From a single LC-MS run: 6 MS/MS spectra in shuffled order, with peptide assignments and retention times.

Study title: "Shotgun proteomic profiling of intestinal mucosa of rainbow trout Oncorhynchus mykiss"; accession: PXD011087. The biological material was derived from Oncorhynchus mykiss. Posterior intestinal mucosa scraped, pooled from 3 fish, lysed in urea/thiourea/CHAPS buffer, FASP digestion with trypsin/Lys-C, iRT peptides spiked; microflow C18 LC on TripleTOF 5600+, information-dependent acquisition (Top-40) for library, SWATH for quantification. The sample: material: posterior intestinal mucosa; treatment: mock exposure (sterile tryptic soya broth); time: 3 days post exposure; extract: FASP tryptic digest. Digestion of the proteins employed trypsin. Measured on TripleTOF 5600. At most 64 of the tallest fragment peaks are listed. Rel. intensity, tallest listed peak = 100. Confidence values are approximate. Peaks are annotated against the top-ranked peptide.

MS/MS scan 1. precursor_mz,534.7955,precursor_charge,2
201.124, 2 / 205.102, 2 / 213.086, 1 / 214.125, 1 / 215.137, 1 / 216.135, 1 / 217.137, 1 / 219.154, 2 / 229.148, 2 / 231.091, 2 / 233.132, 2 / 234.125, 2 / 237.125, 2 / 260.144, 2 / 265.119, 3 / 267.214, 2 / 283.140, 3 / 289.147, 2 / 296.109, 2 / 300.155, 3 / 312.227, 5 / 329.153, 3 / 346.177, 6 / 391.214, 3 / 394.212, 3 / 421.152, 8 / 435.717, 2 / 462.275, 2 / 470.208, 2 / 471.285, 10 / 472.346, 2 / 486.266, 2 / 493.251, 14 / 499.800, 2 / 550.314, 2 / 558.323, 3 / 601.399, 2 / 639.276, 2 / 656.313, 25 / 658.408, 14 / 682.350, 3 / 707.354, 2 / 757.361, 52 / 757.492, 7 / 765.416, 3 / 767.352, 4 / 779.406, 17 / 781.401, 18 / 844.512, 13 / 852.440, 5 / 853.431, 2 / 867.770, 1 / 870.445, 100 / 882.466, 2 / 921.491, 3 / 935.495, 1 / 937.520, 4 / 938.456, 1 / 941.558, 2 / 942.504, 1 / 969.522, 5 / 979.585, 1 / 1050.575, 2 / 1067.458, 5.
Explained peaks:
493.251	y4
656.313	y5 +Y
757.361	y6 +T
870.445	y7 +L
969.522	y8 +V
312.227	b3 +VVL
329.153	y3-NH3
852.440	y7-H2O
558.323	b5-H2O
215.137	LT internal
237.125	TY-CO internal
265.119	TY internal
Possible identities:
1. VVLTYFNGR (prob. 99%)
Probable co-eluting peptide: AGPSVGELIVK/2 at m/z 535.31, with y4 472.346, y6 658.408, y8 844.512, y9 941.558
tR = 51.4 min

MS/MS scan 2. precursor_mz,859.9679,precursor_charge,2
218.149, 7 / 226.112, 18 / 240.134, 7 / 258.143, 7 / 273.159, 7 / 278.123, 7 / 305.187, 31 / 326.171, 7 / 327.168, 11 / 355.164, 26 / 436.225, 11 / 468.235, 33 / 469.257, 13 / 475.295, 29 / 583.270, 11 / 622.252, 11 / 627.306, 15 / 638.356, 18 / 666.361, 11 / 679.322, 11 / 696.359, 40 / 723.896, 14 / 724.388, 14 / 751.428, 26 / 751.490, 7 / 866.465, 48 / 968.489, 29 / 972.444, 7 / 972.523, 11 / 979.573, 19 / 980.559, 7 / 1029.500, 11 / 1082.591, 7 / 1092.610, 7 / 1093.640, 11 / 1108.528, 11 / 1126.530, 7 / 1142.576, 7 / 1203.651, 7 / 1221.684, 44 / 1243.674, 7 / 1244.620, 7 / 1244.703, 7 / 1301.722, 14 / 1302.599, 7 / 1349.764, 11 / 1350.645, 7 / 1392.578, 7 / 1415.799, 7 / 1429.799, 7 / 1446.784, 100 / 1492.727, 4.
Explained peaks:
218.149	y2 +AK
305.187	y3 +S
475.295	y5 +GI
638.356	y6 +Y
751.428	y7 +L
866.465	y8 +D
1092.610	y10 +LL
1221.684	y11 +E
1446.784	y13 +PQ
723.896	y13²⁺
273.159	b3 +SGK
627.306	b6 +PQE
968.489	b9 +LLD
1203.651	y11-H2O
666.361	y12-H2O²⁺
240.134	GIS-H2O internal
258.143	GIS internal
355.164	PQE internal
696.359	PQELLD internal
Possible identities:
1. SGKPQELLDLYGISAK (prob. 99%)
tR = 61.4 min

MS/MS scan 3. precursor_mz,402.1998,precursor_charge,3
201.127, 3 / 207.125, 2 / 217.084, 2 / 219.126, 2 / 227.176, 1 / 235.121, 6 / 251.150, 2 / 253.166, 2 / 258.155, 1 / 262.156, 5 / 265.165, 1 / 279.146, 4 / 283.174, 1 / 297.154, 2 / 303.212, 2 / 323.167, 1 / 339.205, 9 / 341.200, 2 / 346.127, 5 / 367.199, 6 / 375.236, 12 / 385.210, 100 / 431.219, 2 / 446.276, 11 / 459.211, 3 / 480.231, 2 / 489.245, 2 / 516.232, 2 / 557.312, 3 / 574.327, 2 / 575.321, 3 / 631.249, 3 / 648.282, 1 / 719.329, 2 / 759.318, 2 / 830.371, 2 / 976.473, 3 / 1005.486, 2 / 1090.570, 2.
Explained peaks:
262.156	y2 +SR
375.236	y3 +L
446.276	y4 +A
574.327	y5 +Q
217.084	b2 +TD
346.127	b3 +E
459.211	b4 +I
516.232	b5 +G
631.249	b6 +D
759.318	b7 +Q
830.371	b8 +A
557.312	y5-NH3
431.219	a4
Possible identities:
1. TDEIGDQALSR (prob. 99%)
tR = 33.2 min

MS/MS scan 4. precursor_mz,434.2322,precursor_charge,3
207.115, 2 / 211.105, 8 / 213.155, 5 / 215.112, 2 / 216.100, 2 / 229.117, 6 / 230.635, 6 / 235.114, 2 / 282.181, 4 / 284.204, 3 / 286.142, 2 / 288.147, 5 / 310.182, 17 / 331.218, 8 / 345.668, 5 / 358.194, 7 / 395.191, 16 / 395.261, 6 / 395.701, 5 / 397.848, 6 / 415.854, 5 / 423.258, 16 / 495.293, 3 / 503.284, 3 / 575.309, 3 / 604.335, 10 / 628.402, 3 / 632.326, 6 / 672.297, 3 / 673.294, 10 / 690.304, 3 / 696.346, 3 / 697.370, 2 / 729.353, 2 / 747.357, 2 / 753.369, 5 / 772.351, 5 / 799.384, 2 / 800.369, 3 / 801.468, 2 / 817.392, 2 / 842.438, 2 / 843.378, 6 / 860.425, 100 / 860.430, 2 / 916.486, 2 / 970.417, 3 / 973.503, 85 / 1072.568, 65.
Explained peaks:
331.218	y2 +RR
230.635	y3²⁺ +E
288.147	y4²⁺ +D
690.304	y5 +D
345.668	y5²⁺
395.191	y6²⁺ +V
860.425	y7 +A
973.503	y8 +L
1072.568	y9 +V
358.194	y9³⁺
229.117	b2 +EV
672.297	y5-H2O
673.294	y5-NH3
772.351	y6-NH3
211.105	b2-H2O
310.182	b3-H2O
423.258	b4-H2O
Possible identities:
1. EVVLAVDDERR (prob. 99%)
tR = 35.1 min

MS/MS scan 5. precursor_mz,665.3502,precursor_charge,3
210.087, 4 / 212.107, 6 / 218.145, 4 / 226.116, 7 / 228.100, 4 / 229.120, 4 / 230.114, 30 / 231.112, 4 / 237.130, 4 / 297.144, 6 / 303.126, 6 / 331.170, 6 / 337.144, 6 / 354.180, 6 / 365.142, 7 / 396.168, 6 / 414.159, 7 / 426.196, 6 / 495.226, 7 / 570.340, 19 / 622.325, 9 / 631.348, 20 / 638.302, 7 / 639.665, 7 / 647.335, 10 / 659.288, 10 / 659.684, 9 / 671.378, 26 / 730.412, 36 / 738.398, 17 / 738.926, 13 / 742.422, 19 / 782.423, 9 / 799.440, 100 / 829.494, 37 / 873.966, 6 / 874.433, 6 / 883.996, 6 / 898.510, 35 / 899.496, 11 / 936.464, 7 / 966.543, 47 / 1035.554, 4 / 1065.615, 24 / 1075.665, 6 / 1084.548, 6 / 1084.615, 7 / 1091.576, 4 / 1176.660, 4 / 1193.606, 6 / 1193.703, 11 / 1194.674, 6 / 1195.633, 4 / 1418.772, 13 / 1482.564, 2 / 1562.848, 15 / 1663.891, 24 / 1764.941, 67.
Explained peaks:
631.348	y5
730.412	y6 +V
829.494	y7 +V
966.543	y8 +H
1065.615	y9 +V
1418.772	y12 +PQQ
738.398	y13²⁺ +G
1562.848	y14 +S
1663.891	y15 +T
1764.941	y16 +T
230.114	b2 +TQ
1176.660	y10-NH3
873.966	y16-H2O²⁺
212.107	b2-H2O
659.684	prec-NH3³⁺
226.116	PQ internal
Possible identities:
1. TQTTSGPQQVHVVTQQVR (prob. 99%)
tR = 33.2 min

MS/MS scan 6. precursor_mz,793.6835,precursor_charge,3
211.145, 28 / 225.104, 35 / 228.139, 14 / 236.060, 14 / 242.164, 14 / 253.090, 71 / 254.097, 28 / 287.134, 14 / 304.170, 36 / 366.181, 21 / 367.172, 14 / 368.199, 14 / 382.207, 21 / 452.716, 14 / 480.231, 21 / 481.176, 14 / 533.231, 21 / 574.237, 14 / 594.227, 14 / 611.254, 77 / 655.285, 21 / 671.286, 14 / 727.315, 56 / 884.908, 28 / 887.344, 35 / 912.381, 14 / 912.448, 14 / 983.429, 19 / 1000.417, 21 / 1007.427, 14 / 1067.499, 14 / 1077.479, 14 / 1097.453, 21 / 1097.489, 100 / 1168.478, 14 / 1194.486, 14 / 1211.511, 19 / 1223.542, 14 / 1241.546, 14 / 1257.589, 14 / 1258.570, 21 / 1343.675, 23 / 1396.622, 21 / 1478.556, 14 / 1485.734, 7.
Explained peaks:
533.231	y4
727.315	y6 +GH
887.344	y7 +C[+57.0215]
1000.417	y8 +L
1097.489	y9 +P
1211.511	y10 +N
1396.622	y12 +GQ
884.908	y16²⁺
1007.427	y18²⁺ +NM
253.090	b2 +DH
366.181	b3 +I
611.254	b5 +NM
983.429	b9
287.134	y2-NH3
1194.486	y10-NH3
594.227	b5-NH3
211.145	PL internal
Possible identities:
1. DHINMPGFAGQNPLC[+57.0215]GHNDER (prob. 99%)
tR = 52.3 min